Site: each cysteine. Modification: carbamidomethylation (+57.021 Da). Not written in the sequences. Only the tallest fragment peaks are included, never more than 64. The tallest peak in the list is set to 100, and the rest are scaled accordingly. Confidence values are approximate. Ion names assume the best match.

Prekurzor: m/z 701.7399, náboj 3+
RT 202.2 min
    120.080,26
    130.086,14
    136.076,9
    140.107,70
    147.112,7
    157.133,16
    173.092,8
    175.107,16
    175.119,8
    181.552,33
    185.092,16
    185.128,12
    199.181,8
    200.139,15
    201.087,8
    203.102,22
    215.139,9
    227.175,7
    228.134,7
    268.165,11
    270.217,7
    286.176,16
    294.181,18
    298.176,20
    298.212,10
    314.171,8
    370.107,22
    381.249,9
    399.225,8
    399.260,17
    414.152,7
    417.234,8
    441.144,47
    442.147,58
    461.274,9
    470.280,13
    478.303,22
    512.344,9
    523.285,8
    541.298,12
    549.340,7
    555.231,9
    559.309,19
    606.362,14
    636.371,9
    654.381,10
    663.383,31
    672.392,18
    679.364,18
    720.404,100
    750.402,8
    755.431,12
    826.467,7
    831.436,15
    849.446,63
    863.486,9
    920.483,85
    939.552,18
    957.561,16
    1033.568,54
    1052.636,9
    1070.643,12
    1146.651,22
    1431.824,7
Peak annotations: 147.112 y1 +K, 294.181 y2 +F, 478.303 y3 +K(+56.03), 549.340 y4 +A, 606.362 y5 +G, 663.383 y6 +G, 720.404 y7 +G, 849.446 y8 +E, 920.483 y9 +A, 1033.568 y10 +L, 1146.651 y11 +I, 1431.824 y13 +TK(+56.03), 203.102 b2 +TT, 417.234 b4 +LT, 559.309 b6 +AA, 672.392 b7 +I, 957.561 b9 +TK(+56.03), 1070.643 b10 +I, 130.086 y1-17, 461.274 y3-17, 831.436 y8-18, 185.092 b2-18, 298.176 b3-18, 399.225 b4-18, 541.298 b6-18, 654.381 b7-18, 755.431 b8-18, 939.552 b9-18, 470.280 b9-18(2+), 1052.636 b10-18, 175.107 a2, 157.133 int AI-28, 173.092 int TA, 185.128 int AI, 199.181 int IL-28, 201.087 int AE, 215.139 int TL, 227.175 int IL, 268.165 int TK(+56.03)-18, 270.217 int K(+56.03)I-28, 286.176 int TK(+56.03), 298.212 int K(+56.03)I, 314.171 int LAE, 381.249 int ITK(+56.03)-18, 399.260 int ITK(+56.03), 512.344 int ITK(+56.03)I, 120.080 imm(F)
Sequences that fit:
1. TTLTAAITK(+56.03)ILAEGGGAK(+56.03)FK (90%)
PTMs: propionylation on K9 and propionylation on K18; Chemical formula: C96H163N23O29; Monoisotopic mass: 2102.1987 Da; Mass error: -0.4 ppm; Intensity explained: 72%; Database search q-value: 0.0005; Neutral mass: 2102.198 Da; Stretches of unproven order: L3-T4, T8-K9

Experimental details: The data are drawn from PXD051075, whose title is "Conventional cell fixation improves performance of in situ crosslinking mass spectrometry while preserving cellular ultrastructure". Organisms in this study: Escherichia coli and Homo sapiens. The sample: strain: A549; material: cells; treatment: 4% formaldehyde fixation; dose: 1 mM labeling reagent; time: 30 min labeling; medium: Ham's F-12K with 10% FBS. Digestion protease: trypsin. Data were collected with HCD fragmentation on Orbitrap Eclipse.